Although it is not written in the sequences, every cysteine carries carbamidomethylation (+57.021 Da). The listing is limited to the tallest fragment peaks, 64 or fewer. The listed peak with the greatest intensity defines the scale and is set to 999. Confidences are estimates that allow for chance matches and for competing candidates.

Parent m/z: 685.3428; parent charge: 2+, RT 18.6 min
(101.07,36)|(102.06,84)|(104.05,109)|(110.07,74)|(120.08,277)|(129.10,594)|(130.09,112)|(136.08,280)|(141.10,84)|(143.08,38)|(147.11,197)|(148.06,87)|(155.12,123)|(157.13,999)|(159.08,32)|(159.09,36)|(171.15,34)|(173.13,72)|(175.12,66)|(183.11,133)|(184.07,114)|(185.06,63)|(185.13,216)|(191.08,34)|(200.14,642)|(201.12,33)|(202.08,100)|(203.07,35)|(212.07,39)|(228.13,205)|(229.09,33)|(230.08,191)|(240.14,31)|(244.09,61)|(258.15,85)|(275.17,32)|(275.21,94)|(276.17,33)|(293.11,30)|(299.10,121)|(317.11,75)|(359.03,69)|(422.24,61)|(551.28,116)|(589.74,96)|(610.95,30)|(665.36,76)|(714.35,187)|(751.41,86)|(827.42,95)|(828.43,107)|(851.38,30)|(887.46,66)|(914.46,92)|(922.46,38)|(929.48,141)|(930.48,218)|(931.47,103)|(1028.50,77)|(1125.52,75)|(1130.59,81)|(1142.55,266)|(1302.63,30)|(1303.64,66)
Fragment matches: y1 = 147.11, y2 = 275.17, y4 = 551.28, y5 = 714.35, y6 = 827.42, y7 = 914.46, y8 = 1028.50, y9 = 1142.55, b2 = 228.13, y1-H2O = 129.10, y1-NH3 = 130.09, y2-NH3 = 258.15, y9-NH3 = 1125.52, a2 = 200.14, imm. Q = 101.07, imm. E = 102.06, imm. F = 120.08, imm. Y = 136.08
Possible peptides: {"NINNSIYEFQK": "high, 99%"}
Modifications: none | Molecular formula: C61H92N16O20 | Explained intensity: 43% | Backbone bonds with an ion: 8 of 10 | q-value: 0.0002 | Observed mass: 1368.671 Da

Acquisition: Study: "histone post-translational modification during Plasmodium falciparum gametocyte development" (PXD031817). Taxon: Plasmodium falciparum 3D7. Digestion of the proteins employed trypsin. The mass spectrometer was Q Exactive Plus.